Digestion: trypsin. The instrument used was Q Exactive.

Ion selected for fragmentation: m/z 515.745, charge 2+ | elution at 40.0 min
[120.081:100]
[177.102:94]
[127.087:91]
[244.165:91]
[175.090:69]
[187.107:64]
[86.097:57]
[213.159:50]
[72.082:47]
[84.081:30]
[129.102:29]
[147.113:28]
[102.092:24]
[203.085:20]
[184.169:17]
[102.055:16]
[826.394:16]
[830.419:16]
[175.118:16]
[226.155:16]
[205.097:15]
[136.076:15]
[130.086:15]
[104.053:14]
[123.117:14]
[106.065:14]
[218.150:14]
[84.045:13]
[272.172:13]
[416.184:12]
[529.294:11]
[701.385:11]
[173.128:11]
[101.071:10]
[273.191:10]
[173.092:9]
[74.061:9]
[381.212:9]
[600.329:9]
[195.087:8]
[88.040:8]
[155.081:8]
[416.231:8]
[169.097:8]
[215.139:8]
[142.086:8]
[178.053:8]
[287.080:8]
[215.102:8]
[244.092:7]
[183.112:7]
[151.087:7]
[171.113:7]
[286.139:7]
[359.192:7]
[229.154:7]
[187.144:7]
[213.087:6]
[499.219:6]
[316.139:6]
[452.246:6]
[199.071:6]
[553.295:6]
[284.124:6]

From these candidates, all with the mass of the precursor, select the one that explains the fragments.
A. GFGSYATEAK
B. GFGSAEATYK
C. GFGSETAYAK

C. How many b and y ions match? 4 for A, 3 for B and 7 for C.

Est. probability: 0.99
Fragment matches:
imm(T)	74.061
imm(E-H2O)	84.045
imm(K-NH3)	84.081
imm(E)	102.055
imm(F)	120.081
y1-H2O	129.102
y1-NH3	130.086
imm(Y)	136.076
y1	147.113
a2	177.102
b2	205.097
y2	218.150
y3	381.212
y4	452.246
y5	553.295
y8	826.394